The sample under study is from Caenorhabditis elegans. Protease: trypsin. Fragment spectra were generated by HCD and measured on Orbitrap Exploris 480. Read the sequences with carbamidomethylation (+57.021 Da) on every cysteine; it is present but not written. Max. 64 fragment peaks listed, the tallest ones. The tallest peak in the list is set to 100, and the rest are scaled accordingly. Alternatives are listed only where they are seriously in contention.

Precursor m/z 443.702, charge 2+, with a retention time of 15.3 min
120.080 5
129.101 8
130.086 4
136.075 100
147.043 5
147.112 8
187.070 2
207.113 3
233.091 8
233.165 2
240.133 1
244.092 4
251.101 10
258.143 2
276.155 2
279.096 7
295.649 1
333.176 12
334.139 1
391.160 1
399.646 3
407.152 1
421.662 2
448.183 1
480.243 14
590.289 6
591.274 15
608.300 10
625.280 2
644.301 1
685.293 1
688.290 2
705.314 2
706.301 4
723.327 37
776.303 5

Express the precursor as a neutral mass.
Taking the proton mass 1.00728 off the m/z and then multiplying by 2 gives 885.389 Da.

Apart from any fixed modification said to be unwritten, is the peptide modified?
No, none.

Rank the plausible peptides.
YDQFGEK
Est. probability: 99%

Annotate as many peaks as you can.
120.08 F immonium; 129.10 y1-H2O; 130.09 y1-NH3; 136.08 Y immonium; 147.11 y1; 187.07 internal GE; 244.09 internal DQ; 251.10 a2; 258.14 y2-H2O; 276.16 y2; 279.10 b2; 295.65 y5-H2O(2+); 333.18 y3; 334.14 internal FGE; 391.16 internal DQF; 407.15 b3; 448.18 internal DQFG; 480.24 y4; 590.29 y5-H2O; 591.27 y5-NH3; 608.30 y5; 705.31 y6-H2O; 706.30 y6-NH3; 723.33 y6

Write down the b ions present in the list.
b2 and b3.

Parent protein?
DnaJ homolog subfamily C member 10 (dnj-27, Q9XWE1), residues 81 to 87.